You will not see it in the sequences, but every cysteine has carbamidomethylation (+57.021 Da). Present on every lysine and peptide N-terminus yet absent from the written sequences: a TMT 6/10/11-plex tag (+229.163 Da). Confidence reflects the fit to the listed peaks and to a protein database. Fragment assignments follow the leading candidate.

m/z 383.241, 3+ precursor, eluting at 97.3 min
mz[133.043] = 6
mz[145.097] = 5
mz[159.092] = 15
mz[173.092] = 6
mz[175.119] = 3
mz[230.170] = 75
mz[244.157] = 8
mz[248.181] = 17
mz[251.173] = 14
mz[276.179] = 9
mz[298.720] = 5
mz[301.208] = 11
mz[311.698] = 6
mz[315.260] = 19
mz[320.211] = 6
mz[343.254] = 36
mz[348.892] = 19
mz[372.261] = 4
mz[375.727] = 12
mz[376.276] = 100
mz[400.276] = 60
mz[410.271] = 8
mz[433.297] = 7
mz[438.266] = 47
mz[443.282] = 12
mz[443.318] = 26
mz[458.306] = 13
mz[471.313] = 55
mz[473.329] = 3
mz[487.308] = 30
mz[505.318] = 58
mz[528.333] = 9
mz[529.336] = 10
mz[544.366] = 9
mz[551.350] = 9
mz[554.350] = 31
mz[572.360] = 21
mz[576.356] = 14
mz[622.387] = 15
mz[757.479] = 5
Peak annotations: 376.276 -> y1 +K; 505.318 -> y2 +E; 576.356 -> y3 +A; 343.254 -> b1 +L; 400.276 -> b2 +G; 471.313 -> b3 +A; 572.360 -> b4 +T; 487.308 -> y2-H2O; 244.157 -> y2-H2O++; 554.350 -> b4-H2O; 315.260 -> a1; 443.318 -> a3; 544.366 -> a4; 145.097 -> AT-CO internal; 173.092 -> AT internal; 230.170 -> cleaved tag
Peptide matches:
* LGATAEK [secure, 99%]
PTMs: only the fixed ones; Chemical formula: C45[13C]8H92N10[15N]2O15; Share of listed intensity explained: 68%; Bonds covered: 6 of 6; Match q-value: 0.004; Species: Homo sapiens; Order taken from the database: none

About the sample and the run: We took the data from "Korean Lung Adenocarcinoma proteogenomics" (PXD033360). The sample analysed here came from Homo sapiens. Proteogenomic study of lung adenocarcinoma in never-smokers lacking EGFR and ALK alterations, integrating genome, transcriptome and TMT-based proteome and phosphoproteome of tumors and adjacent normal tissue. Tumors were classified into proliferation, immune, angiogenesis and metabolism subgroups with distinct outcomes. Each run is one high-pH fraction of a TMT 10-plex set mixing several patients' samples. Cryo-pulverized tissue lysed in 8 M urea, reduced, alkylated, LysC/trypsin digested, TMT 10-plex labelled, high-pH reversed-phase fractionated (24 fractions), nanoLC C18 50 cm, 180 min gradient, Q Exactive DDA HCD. Sample details: material: lung tissue; clinical group: never-smoker lung adenocarcinoma without EGFR or ALK alteration; extract: tryptic peptides, high-pH reversed-phase fraction, global proteome; fraction: 4. Enzymatic digestion was performed using trypsin. For these measurements the instrument was Q Exactive and fragmentation was done by HCD.